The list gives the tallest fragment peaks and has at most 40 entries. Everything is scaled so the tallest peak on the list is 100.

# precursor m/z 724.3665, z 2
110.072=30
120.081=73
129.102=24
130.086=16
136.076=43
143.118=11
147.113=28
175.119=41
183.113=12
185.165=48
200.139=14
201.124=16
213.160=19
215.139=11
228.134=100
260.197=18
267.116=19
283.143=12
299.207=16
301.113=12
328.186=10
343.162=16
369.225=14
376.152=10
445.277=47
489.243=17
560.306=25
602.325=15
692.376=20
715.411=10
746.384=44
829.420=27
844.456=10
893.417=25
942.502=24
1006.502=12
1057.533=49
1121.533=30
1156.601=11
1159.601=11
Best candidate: GGLVDLM[+15.9949]WDGQLK
Confidence: very strong
Modifications: oxidation on M7; Elemental formula: C64H102N16O20S; Mass error: +0.5 ppm; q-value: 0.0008; Stretches of unproven order: G1-L3, G10-Q11
Peak assignments:
110.072=30 n/a
120.081=73 n/a
129.102=24 y1-H2O+
130.086=16 y1-NH3+
136.076=43 n/a
143.118=11 n/a
147.113=28 y1+
175.119=41 n/a
183.113=12 n/a
185.165=48 n/a
200.139=14 a3+
201.124=16 n/a
213.160=19 n/a
215.139=11 n/a
228.134=100 b3+
260.197=18 y2+
267.116=19 n/a
283.143=12 n/a
299.207=16 n/a
301.113=12 DGQ internal
328.186=10 LVD internal
343.162=16 n/a
369.225=14 n/a
376.152=10 DLM[+15.9949] internal
445.277=47 y4+
489.243=17 n/a
560.306=25 y5+
602.325=15 n/a
692.376=20 n/a
715.411=10 n/a
746.384=44 y6+
829.420=27 y7-CH4SO+
844.456=10 n/a
893.417=25 y7+
942.502=24 y8-CH4SO+
1006.502=12 y8+
1057.533=49 y9-CH4SO+
1121.533=30 y9+
1156.601=11 y10-CH4SO+
1159.601=11 n/a

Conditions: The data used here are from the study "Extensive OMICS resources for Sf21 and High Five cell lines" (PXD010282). Species in the dataset: Spodoptera frugiperda and Trichoplusia ni. Experimental condition: strain: Sf21; material: cells; extract: tryptic peptides, high pH reversed-phase prefractionated; method: MaxQuant Andromeda peak list, HCD FTMS. Digestion of the proteins employed trypsin. Where isotope peaks gave a fragment's charge, it was converted to its singly charged m/z.